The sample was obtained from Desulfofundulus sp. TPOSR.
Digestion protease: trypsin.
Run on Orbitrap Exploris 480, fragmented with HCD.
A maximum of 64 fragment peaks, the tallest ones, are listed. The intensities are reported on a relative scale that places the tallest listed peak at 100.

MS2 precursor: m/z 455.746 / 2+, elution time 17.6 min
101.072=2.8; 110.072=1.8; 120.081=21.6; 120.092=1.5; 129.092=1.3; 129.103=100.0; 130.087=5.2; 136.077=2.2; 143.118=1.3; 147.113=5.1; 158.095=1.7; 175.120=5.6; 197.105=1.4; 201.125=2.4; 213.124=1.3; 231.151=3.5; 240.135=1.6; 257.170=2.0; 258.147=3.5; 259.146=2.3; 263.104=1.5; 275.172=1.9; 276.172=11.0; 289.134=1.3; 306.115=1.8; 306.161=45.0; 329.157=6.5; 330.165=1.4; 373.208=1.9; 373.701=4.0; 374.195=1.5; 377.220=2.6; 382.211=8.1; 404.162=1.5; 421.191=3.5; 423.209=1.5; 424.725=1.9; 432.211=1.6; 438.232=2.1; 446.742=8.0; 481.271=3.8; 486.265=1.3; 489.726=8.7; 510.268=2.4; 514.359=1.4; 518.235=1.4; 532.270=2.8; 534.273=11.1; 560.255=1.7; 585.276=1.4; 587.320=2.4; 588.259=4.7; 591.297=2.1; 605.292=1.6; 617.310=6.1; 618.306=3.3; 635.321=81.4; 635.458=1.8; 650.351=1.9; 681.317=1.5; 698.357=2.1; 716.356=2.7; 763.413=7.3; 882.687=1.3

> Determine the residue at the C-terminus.
R, that is, arginine.

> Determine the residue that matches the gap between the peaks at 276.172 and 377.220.
For a gap of 101.048, the match is threonine (T), with residue mass 101.048.

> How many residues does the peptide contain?
7 residues.

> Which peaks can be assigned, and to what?
* 175.120 = y(1) +R
* 306.161 = y(2) +M
* 421.191 = y(3) +D
* 534.273 = y(4) +L
* 635.321 = y(5) +T
* 763.413 = y(6) +K
* 382.211 = y(6)++
* 276.172 = b(2) +FK
* 377.220 = b(3) +T
* 158.095 = y(1)-NH3
* 289.134 = y(2)-NH3
* 404.162 = y(3)-NH3
* 617.310 = y(5)-H2O
* 373.208 = y(6)-H2O++
* 373.701 = y(6)-NH3++
* 259.146 = b(2)-NH3
* 587.320 = b(5)-H2O
* 446.742 = prec-H2O++
* 330.165 = int(TLD)
* 120.081 = immonium F

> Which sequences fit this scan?
FKTLDMR
Confidence: 99%

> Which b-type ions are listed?
b2 and b3.